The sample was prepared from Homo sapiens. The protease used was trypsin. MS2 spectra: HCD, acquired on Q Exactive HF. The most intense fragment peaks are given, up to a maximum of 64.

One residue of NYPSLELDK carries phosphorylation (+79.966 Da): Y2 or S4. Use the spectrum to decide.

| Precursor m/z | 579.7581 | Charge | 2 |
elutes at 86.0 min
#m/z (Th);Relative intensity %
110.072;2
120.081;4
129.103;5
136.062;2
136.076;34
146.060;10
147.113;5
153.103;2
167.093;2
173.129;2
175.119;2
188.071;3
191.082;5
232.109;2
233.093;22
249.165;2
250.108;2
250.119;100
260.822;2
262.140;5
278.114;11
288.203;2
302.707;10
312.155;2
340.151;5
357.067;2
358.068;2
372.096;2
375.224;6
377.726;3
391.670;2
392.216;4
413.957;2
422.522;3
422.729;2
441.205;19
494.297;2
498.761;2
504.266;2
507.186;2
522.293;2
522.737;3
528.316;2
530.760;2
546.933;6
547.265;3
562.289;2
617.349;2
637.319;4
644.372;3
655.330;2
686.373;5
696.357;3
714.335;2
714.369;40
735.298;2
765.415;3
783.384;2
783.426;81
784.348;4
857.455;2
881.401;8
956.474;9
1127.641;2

The site is S4, and the peptide is written NYPS[Phospho]LELDK. What is seen for b2 at 278.114, y7(2+) at 441.205 and y7 at 881.401 fits S4 and does not fit Y2.

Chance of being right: 0.99
Peak identities:
m/z 147.113: y1
m/z 262.140: y2
m/z 375.224: y3
m/z 504.266: y4
m/z 617.349: y5
m/z 784.348: y6
m/z 881.401: y7
m/z 441.205: y7(2+)
m/z 522.737: y8(2+)
m/z 278.114: b2
m/z 129.103: y1-H2O
m/z 686.373: y6-H3PO4
m/z 783.426: y7-H3PO4
m/z 392.216: y7-H3PO4(2+)
m/z 250.119: a2
m/z 507.186: PS[Phospho]LE internal
m/z 735.298: PS[Phospho]LELD internal
m/z 136.076: Imm-Y